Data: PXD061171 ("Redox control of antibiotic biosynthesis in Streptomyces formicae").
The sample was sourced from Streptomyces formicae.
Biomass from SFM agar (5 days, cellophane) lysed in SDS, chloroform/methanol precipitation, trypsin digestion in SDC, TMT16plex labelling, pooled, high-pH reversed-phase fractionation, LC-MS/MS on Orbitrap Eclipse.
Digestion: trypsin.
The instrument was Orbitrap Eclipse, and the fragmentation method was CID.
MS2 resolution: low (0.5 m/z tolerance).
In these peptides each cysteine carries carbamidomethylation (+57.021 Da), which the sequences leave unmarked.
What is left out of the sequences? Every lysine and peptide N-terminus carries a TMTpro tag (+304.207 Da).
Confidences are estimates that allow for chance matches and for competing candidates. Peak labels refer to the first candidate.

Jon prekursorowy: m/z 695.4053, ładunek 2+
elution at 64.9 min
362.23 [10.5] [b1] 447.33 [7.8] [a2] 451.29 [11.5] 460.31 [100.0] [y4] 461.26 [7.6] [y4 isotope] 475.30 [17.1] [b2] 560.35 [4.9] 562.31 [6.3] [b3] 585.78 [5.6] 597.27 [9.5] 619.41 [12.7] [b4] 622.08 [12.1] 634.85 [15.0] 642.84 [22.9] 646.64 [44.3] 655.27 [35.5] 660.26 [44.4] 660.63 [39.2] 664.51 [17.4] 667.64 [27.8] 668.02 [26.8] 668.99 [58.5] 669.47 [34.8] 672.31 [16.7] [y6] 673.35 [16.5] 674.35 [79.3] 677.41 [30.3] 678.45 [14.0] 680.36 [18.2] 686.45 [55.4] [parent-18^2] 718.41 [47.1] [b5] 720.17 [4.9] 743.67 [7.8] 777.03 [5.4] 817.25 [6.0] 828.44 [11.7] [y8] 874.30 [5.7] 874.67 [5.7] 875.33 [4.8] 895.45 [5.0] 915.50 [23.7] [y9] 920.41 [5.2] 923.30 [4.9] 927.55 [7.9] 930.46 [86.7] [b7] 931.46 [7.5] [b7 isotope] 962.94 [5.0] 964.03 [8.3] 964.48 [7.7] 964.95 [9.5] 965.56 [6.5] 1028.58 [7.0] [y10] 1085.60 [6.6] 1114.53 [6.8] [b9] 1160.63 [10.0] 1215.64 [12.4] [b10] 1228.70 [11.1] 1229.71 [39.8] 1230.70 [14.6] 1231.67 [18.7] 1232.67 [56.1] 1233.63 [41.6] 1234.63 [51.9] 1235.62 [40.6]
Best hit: GISGVPDALTR
Reliability: 0.99
Error: +0.9 ppm
Matched intensity: 31%
Cleavages seen: 8 of 10
Neutral mass: 1388.796 Da